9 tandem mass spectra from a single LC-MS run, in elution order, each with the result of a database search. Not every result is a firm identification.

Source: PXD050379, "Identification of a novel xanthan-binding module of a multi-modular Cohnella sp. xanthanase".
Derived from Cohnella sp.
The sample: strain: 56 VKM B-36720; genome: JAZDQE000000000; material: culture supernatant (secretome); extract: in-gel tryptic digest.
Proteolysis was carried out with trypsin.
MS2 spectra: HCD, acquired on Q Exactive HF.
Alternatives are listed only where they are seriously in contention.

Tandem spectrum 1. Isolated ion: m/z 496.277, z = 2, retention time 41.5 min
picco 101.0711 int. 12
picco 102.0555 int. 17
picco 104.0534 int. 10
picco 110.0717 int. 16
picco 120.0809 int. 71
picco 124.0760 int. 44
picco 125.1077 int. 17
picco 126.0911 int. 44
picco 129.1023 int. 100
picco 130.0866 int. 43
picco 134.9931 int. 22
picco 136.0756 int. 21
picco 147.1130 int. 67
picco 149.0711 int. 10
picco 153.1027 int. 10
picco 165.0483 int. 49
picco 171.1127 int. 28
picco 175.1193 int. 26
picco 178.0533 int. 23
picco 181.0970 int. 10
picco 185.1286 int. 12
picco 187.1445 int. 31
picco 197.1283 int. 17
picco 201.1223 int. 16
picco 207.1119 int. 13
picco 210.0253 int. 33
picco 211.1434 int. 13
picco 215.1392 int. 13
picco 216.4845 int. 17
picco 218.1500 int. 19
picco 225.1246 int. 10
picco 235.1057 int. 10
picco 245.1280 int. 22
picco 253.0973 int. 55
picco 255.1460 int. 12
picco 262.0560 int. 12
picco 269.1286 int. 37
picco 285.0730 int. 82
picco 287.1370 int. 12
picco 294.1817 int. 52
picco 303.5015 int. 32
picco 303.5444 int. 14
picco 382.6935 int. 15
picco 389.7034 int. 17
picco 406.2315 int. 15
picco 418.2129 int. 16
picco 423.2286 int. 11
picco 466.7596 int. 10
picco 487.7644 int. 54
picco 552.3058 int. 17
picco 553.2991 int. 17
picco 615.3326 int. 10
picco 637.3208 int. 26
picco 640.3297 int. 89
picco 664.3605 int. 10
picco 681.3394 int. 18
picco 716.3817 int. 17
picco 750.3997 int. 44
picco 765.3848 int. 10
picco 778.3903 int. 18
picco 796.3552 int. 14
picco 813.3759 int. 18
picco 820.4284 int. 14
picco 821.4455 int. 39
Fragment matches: 147.1130 y1, 294.1817 y2, 423.2286 y3, 637.3208 y5, 750.3997 y6, 821.4455 y7, 171.1127 b1, 129.1023 y1-18, 130.0866 y1-17, 225.1246 b2-17, 552.3058 b5-17, 681.3394 b6-17, 487.7644 prec-17^2+, 102.0555 imm E, 120.0809 imm F
Candidates:
  [Acetyl]-KAIVDEFK	fairly confident, 90%
Formula: C46H74N10O14

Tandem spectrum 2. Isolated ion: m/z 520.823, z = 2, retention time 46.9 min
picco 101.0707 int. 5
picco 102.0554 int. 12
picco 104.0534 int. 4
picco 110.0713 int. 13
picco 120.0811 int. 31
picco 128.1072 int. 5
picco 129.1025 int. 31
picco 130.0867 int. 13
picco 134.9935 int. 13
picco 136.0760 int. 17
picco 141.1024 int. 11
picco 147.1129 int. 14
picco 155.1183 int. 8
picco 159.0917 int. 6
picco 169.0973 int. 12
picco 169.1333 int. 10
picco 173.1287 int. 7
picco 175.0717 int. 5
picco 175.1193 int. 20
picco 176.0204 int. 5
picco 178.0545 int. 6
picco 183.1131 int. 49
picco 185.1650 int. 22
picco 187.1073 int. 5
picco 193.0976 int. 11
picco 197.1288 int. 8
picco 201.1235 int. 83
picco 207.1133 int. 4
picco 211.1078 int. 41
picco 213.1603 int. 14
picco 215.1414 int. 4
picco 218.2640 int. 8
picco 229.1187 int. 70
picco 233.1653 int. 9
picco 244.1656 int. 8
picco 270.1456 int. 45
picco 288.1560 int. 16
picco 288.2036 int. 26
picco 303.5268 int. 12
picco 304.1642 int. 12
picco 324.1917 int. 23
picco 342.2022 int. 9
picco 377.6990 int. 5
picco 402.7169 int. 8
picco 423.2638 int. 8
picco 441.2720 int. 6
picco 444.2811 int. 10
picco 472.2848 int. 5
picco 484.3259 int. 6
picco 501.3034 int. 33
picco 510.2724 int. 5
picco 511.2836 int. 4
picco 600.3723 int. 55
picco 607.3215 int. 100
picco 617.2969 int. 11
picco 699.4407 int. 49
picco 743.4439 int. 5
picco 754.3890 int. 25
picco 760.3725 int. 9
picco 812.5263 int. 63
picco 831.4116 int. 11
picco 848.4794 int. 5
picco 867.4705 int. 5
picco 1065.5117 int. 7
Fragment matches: 147.1129 y1, 444.2811 y4, 501.3034 y5, 600.3723 y6, 699.4407 y7, 812.5263 y8, 229.1187 b2, 342.2022 b3, 441.2720 b4, 129.1025 y1-18, 130.0867 y1-17, 211.1078 b2-18, 324.1917 b3-18, 423.2638 b4-18, 102.0554 a1, 201.1235 a2, 185.1650 internal VI-28, 213.1603 internal VI
Candidates:
  [Acetyl]-SVIVVGPSLK	leaning, 70%
  another sequence or form	doubtful, 30%

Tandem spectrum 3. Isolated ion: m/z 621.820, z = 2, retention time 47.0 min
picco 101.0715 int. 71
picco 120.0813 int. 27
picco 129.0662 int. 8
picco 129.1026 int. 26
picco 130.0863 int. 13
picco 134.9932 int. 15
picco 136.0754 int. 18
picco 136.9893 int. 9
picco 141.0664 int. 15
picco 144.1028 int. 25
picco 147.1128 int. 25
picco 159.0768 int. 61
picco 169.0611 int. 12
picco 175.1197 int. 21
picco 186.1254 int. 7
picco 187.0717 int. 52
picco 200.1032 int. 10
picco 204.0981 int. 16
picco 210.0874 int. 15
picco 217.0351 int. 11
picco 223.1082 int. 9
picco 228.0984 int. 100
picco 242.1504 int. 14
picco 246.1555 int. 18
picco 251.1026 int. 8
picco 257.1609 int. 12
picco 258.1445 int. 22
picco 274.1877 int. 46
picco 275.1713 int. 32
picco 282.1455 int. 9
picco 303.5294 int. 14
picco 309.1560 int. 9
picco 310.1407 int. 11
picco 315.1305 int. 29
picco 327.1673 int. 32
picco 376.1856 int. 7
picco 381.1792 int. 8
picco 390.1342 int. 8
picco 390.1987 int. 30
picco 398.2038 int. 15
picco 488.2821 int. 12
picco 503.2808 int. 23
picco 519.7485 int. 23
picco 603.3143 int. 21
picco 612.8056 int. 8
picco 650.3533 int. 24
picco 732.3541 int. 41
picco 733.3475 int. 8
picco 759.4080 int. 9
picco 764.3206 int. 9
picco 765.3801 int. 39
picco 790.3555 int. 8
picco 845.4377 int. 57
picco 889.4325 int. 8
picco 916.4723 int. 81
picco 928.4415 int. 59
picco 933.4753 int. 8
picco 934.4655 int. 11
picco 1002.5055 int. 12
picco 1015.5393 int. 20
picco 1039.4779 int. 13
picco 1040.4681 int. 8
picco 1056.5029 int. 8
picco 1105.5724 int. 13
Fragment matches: 175.1197 y1, 274.1877 y2, 488.2821 y4, 603.3143 y5, 732.3541 y6, 845.4377 y7, 916.4723 y8, 1015.5393 y9, 228.0984 b2, 327.1673 b3, 398.2038 b4, 257.1609 y2-17, 210.0874 b2-18, 309.1560 b3-18, 310.1407 b3-17, 381.1792 b4-17, 200.1032 a2
Candidates:
  [Acetyl]-ANVALEDVDVR	tentative, 60%
  another sequence or form	tentative, 40%

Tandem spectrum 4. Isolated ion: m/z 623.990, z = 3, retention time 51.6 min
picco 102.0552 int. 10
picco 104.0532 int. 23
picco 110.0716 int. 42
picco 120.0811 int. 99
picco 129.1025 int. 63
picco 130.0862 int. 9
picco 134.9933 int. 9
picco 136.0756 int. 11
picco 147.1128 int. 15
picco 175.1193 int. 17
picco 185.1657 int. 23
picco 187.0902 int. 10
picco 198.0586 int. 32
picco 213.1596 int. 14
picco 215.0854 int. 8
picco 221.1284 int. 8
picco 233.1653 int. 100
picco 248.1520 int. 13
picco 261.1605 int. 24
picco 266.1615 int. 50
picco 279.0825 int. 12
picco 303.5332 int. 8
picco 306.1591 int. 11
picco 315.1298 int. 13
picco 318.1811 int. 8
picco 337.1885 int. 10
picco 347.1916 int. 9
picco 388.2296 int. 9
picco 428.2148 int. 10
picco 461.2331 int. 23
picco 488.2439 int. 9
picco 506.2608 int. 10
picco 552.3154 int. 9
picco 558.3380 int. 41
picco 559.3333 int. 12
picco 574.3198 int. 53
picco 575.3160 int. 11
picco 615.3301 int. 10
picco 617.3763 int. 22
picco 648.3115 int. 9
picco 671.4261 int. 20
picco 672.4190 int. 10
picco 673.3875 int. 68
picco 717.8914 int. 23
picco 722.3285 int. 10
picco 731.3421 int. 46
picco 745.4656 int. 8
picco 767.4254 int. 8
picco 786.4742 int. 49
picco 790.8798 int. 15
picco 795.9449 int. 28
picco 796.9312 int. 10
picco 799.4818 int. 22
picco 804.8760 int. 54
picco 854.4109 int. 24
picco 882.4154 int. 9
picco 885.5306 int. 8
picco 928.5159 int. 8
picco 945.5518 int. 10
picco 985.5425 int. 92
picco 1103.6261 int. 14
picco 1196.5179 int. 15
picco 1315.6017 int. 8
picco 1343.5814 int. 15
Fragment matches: 175.1193 y1, 617.3763 y5, 745.4656 y6, 945.5518 y8, 1103.6261 y10, 552.3154 y10^2+, 717.8914 y13^2+, 767.4254 y14^2+, 795.9449 y15^2+, 279.0825 b2, 928.5159 y8-17, 215.0854 b2-64, 102.0552 imm E, 104.0532 imm M, 120.0811 imm F
Candidates:
  MM[Oxidation]GVSMLSAAEKPVVFR isolated at M+1	leaning, 70%
  M[Oxidation]MGVSMLSAAEKPVVFR isolated at M+1	doubtful, 25%

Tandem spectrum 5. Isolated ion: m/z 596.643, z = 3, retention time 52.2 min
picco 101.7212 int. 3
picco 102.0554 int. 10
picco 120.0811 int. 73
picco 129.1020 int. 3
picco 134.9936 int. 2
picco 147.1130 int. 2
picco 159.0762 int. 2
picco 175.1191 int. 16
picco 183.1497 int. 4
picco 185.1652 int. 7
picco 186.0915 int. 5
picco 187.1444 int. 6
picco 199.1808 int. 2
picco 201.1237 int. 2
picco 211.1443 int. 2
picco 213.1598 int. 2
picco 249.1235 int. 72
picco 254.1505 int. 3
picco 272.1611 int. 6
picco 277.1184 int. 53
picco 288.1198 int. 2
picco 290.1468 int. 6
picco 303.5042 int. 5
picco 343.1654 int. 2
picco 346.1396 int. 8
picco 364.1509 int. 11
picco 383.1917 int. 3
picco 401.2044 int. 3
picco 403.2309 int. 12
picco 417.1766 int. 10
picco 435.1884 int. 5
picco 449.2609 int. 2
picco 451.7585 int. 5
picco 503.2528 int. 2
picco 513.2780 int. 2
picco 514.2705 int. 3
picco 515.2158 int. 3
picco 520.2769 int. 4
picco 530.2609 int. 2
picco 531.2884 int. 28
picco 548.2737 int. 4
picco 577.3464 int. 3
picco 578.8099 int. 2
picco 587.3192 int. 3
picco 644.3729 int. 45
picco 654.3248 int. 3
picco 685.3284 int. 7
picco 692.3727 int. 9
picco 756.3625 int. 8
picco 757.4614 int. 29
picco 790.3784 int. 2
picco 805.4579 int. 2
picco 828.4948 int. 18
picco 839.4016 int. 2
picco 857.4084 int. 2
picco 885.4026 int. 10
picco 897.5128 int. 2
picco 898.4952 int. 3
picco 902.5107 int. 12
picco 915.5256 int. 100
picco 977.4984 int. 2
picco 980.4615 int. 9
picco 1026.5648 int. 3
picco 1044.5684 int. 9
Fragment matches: 175.1191 y1, 577.3464 y5, 692.3727 y6, 805.4579 y7, 403.2309 y7^2+, 902.5107 y8, 451.7585 y8^2+, 515.2158 b5, 685.3284 b7, 343.1654 b7^2+, 756.3625 b8, 885.4026 b9, 548.2737 b11^2+, 857.4084 a9, 102.0554 imm E, 120.0811 imm F
Candidates:
  RGEGDIGAEPIDAFIAR isolated at M+1	confident, 99%
Formula: C77H123N23O26

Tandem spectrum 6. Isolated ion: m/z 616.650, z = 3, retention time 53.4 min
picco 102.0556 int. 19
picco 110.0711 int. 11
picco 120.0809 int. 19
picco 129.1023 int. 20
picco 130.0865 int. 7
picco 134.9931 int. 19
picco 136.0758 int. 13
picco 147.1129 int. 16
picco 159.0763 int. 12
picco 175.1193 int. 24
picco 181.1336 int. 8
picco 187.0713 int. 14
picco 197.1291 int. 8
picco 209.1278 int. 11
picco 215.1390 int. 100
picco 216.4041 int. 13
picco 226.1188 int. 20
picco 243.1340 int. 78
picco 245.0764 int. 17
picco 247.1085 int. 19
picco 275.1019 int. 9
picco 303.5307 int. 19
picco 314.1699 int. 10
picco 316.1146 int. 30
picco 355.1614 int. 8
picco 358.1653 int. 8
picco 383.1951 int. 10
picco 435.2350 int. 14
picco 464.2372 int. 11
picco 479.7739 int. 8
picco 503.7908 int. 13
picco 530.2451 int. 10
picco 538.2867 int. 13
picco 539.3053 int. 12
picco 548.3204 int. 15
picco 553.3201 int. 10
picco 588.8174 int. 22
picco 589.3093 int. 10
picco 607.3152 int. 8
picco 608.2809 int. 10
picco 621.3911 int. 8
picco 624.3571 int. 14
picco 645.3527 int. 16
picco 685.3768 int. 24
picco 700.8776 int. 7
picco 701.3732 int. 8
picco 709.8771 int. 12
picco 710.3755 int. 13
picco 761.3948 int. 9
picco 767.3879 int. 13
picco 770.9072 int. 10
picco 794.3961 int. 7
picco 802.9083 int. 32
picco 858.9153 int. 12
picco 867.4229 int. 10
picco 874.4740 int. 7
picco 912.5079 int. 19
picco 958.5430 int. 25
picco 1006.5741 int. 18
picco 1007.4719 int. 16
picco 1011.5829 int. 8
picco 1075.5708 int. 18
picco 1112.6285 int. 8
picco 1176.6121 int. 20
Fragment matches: 175.1193 y1, 435.2350 y3, 548.3204 y4, 685.3768 y5, 912.5079 y7, 1075.5708 y8, 538.2867 y8^2+, 1176.6121 y9, 588.8174 y9^2+, 645.3527 y10^2+, 709.8771 y11^2+, 767.3879 y12^2+, 802.9083 y13^2+, 867.4229 y14^2+, 243.1340 b2, 314.1699 b3, 700.8776 y11-18^2+, 701.3732 y11-17^2+, 770.9072 y13-64^2+, 794.3961 y13-17^2+, 858.9153 y14-17^2+, 215.1390 a2, 159.0763 internal AD-28, 187.0713 internal AD, 245.0764 internal DE, 316.1146 internal EAD, 102.0556 imm E, 110.0711 imm H, 136.0758 imm Y, 710.3755 y11^2+ iso1
Candidates:
  IEADELTYNLHIM[Oxidation]IR isolated at M+1	confident, 99%
Formula: C81H131N21O26S

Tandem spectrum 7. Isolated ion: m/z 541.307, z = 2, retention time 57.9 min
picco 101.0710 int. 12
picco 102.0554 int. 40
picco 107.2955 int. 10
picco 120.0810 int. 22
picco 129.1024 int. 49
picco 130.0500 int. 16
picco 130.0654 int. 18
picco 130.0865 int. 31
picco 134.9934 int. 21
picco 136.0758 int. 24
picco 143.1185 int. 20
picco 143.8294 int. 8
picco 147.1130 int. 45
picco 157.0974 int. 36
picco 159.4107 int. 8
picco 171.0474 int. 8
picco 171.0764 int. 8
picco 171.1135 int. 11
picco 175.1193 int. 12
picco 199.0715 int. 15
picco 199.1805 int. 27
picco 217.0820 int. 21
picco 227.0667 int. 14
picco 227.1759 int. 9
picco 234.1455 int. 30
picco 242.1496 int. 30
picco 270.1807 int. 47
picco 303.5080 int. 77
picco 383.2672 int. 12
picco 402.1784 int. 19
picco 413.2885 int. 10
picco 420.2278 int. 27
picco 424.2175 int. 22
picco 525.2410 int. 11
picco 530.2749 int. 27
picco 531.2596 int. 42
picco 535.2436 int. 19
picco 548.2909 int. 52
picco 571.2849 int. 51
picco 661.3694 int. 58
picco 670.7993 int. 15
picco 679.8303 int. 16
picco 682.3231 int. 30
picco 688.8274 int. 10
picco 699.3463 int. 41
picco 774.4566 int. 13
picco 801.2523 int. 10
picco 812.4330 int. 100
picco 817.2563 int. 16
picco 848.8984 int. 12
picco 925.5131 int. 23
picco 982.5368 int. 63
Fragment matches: 147.1130 y1, 234.1455 y2, 424.2175 y3, 571.2849 y4, 699.3463 y5, 812.4330 y6, 925.5131 y7, 982.5368 y8, 157.0974 b2, 270.1807 b3, 383.2672 b4, 130.0865 y1-17, 682.3231 y5-17, 129.1024 a2, 143.1185 internal GI-28, 171.1135 internal GI, 199.1805 internal IL-28, 227.1759 internal IL, 242.1496 internal LQ, 101.0710 imm Q, 120.0810 imm F
Candidates:
  VGILQFW[Trp->Kynurenin]SK	fairly confident, 90%
Formula: C52H80N12O13

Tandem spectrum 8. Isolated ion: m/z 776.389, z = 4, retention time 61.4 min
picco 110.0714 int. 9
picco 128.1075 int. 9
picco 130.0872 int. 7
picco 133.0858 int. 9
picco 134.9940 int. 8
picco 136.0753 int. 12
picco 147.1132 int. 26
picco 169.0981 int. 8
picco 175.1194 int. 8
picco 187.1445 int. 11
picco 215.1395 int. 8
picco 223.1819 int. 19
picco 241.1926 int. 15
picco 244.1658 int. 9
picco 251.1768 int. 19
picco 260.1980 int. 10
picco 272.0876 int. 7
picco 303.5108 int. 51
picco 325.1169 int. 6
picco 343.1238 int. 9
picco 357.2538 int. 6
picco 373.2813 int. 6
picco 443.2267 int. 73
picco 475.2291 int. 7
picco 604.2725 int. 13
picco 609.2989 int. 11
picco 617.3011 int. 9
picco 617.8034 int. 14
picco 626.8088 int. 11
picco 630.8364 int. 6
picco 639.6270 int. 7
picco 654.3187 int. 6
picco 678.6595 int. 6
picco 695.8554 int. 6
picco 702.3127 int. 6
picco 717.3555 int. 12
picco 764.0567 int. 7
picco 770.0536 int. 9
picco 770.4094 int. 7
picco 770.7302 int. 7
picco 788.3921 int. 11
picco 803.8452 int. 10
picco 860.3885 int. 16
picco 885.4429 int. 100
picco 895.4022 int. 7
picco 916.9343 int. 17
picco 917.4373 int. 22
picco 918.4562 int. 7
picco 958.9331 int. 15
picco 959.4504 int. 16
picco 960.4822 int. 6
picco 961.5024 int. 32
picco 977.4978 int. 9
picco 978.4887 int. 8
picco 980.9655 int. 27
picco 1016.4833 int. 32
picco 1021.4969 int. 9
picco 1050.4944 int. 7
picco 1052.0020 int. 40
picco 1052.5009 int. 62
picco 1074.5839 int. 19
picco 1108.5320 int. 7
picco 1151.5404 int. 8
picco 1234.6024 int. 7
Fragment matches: 175.1194 y1, 475.2291 y4, 604.2725 y5, 717.3555 y6, 788.3921 y7, 885.4429 y8, 443.2267 y8^2+, 895.4022 b8, 803.8452 b14^2+, 860.3885 b15^2+, 916.9343 b16^2+, 980.9655 b17^2+, 654.3187 b17^3+, 1016.4833 b18^2+, 1052.0020 b19^2+, 1108.5320 b20^2+, 169.0981 internal PA, 110.0714 imm H, 917.4373 b16^2+ iso1, 1052.5009 b19^2+ iso1
Candidates:
  SQNHGLEESLDMQHLLQAALPAIENGER isolated at M+2	fairly confident, 90%
Formula: C130H210N40O46S

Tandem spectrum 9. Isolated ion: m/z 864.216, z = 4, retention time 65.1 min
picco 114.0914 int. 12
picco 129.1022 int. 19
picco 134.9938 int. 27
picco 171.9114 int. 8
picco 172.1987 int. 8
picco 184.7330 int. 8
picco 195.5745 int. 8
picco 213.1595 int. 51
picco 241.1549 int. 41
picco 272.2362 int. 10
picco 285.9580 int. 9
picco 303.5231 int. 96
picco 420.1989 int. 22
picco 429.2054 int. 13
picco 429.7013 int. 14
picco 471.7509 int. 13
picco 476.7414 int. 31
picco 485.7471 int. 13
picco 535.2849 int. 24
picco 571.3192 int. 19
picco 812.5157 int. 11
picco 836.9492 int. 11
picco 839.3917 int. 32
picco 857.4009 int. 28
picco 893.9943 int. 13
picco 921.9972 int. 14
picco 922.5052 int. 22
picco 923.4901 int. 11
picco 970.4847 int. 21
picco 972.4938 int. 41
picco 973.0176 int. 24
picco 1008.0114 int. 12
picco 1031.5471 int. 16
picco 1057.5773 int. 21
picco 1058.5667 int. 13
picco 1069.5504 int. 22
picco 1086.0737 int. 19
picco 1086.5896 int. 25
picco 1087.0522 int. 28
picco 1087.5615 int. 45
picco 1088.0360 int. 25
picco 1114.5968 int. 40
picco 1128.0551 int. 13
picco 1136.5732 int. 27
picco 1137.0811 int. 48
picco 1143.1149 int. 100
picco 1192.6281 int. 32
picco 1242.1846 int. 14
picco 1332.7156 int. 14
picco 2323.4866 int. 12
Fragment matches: 571.3192 y5, 836.9492 y15^2+, 921.9972 y17^2+, 1057.5773 y20^2+, 1086.0737 y21^2+, 1114.5968 y22^2+, 1143.1149 y23^2+, 1192.6281 y24^2+, 1242.1846 y25^2+, 857.4009 b9, 429.2054 b9^2+, 970.4847 b10, 485.7471 b10^2+, 1069.5504 b11, 535.2849 b11^2+, 839.3917 b9-18, 420.1989 b9-18^2+, 476.7414 b10-18^2+, 922.5052 y17^2+ iso1
Candidates:
  ASKDPADATIVVGGGGLTGIELVGEFADKLPEVAR isolated at M+1	fairly confident, 90%
Formula: C152H250N40O51